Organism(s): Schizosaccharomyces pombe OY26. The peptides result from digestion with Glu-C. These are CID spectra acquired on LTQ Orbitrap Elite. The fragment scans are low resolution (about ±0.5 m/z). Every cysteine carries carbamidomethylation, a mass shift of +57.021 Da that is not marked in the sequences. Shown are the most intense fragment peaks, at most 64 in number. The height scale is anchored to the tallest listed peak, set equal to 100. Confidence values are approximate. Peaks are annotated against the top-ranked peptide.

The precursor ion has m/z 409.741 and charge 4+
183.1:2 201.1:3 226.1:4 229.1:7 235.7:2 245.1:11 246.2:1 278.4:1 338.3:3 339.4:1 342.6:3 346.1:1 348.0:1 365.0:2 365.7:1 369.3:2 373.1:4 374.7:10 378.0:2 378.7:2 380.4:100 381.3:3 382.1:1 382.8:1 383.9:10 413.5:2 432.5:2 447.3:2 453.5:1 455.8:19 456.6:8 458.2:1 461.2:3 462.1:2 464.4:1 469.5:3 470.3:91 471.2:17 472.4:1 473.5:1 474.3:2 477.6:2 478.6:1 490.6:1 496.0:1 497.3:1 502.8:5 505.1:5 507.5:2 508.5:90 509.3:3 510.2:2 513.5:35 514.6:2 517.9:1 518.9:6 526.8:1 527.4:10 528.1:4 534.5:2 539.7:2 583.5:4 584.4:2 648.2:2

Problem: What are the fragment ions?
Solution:
470.3,y4
508.5,y13³⁺
471.2,y4 M+1
245.1,y2
229.1,b2
583.5,y5
373.1,y3
201.1,a2

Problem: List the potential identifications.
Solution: IDINQKKNVLPKPE
Reliability: high

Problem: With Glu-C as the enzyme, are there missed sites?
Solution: Count: 0.

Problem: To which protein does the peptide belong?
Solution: Uncharacterized hydrolase C215.10 (SPBC215.10, O94314), residues 6 to 19.

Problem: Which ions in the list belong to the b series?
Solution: b2.